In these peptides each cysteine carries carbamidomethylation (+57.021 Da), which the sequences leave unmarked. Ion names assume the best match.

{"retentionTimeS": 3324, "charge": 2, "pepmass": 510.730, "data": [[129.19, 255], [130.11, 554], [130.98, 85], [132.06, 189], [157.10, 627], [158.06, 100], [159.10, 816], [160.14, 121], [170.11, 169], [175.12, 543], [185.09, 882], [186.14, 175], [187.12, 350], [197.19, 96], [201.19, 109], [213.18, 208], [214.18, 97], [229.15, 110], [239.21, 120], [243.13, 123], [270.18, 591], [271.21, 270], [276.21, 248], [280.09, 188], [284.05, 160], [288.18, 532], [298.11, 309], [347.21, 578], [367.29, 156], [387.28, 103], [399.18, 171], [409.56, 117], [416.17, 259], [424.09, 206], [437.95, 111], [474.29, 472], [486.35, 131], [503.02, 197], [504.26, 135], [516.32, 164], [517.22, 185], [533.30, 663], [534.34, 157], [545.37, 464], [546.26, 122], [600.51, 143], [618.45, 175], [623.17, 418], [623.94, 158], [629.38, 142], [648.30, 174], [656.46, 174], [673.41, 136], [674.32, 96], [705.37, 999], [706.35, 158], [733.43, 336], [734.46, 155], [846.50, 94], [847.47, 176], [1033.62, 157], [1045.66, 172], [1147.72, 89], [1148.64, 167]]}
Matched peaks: 175.12 y(1) +R | 276.21 y(2) +T | 347.21 y(3) +A | 533.30 y(4) +W | 648.30 y(5) +D | 705.37 y(6) +G | 846.50 b(7) | 157.10 y(1)-H2O | 516.32 y(4)-NH3 | 298.11 b(2)-H2O | 288.18 a(2) | 159.10 imm(W) | 534.34 y(4) 13C | 706.35 y(6) 13C
First choice: EWGDWATR
Conf.: almost certain, 99%
Backbone bonds with an ion: 6 of 7
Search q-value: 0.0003
From protein: CalR5 (MSMEI_4353, I7FQ28)

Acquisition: The origin of the sample is Mycolicibacterium smegmatis. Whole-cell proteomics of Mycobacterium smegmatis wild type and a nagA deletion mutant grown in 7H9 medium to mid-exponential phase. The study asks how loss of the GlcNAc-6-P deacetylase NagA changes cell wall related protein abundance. Sample conditions: material: whole cells; medium: Middlebrook 7H9; time: mid-exponential phase (OD600 0.8); genotype: nagA deletion mutant. The protease used was trypsin. The mass spectrometer used for acquisition was Orbitrap Fusion. Expect fragment mass errors of up to 0.5 m/z.